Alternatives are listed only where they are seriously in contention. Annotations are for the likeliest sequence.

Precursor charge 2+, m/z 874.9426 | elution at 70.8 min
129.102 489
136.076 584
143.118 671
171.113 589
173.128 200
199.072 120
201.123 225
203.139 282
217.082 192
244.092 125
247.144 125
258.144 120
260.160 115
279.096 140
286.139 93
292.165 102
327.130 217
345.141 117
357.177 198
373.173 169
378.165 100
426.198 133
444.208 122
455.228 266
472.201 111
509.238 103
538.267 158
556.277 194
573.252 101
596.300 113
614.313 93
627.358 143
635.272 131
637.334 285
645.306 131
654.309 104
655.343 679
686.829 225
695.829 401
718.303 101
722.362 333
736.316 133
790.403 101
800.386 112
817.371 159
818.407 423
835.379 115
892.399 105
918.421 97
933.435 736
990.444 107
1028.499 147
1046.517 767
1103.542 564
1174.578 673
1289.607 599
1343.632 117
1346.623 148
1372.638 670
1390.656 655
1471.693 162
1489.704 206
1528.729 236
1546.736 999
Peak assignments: imm Y at 136.076, LG-28 internal at 143.118, LG internal at 171.113, TV-28 internal at 173.128, DT-18 internal at 199.072, TV internal at 201.123, y2 at 203.139, DT internal at 217.082, GAD internal at 244.092, TVG internal at 258.144, y3 at 260.160, YD internal at 279.096, DLG internal at 286.139, b2 at 292.165, GADT internal at 345.141, DLGA internal at 357.177, DTVG internal at 373.173, VYD internal at 378.165, b3 at 455.228, b4-18 at 538.267, b4 at 556.277, b5-18 at 637.334, b11^2+ at 645.306, b5 at 655.343, b12-18^2+ at 686.829, b12^2+ at 695.829, b6 at 818.407, b7 at 933.435, b8-18 at 1028.499, b8 at 1046.517, b9 at 1103.542, b10 at 1174.578, b11 at 1289.607, b12-18 at 1372.638, b12 at 1390.656, b14-18 at 1528.729, b14 at 1546.736
Sequence: KYYTVYDLGADTVGIA
How sure: very high, 99%
Next best: none
Share of listed intensity explained: 76%; Cleavages seen: 13 of 15; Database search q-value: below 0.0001; Source protein: Peptidase A1 domain-containing protein (SMACR_03712, A0A8S8ZYK3); Protein positions: 377-392; Species: Sordaria macrospora; Observed mass: 1747.871 Da; Peptide ends: one end was not made by the enzyme

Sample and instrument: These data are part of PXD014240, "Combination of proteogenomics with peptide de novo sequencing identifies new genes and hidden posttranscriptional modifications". Biological source: Sordaria macrospora. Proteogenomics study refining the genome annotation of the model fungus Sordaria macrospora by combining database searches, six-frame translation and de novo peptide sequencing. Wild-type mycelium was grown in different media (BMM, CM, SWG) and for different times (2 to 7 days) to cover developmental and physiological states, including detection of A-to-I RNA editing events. Experimental condition: strain: R19027 (wild type); genotype: wild type; genome: PRJNA391581; material: mycelium; time: 7 days; medium: BMM liquid medium; method: trypsin digestion, pH 8. The enzyme used for digestion was trypsin.